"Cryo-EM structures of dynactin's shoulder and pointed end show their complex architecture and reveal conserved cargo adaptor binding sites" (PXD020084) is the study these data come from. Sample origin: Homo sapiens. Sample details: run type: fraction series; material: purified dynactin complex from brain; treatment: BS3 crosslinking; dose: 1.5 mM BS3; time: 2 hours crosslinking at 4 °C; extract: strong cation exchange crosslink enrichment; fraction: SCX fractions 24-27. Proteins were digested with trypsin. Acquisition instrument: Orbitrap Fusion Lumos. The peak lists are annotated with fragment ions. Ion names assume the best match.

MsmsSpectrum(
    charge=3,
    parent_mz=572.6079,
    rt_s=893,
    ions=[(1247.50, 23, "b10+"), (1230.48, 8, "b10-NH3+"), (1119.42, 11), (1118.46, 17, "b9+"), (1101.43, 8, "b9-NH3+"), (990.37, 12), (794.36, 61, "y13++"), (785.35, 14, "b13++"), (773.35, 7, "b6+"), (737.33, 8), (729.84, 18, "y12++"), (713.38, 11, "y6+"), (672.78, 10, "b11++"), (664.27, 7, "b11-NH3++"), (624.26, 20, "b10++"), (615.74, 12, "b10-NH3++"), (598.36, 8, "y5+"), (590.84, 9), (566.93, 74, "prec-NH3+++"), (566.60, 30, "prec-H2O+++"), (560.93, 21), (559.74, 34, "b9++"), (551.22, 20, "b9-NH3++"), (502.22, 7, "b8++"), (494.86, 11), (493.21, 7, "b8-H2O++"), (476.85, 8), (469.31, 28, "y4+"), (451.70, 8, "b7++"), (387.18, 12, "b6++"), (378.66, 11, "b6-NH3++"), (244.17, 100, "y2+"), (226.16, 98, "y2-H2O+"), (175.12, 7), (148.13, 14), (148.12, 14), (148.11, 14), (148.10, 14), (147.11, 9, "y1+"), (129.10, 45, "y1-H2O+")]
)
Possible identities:
  KEERDDETDEPKPK | high
Mods: none | Chemical formula: C70H114N20O30 | Calculated monoisotopic mass: 1714.8010 Da | Matched intensity: 83% | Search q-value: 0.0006 | Protein: Cell division cycle and apoptosis regulator protein 1 (CCAR1, Q8IX12) | Organism: Homo sapiens | Neutral mass: 1714.802 Da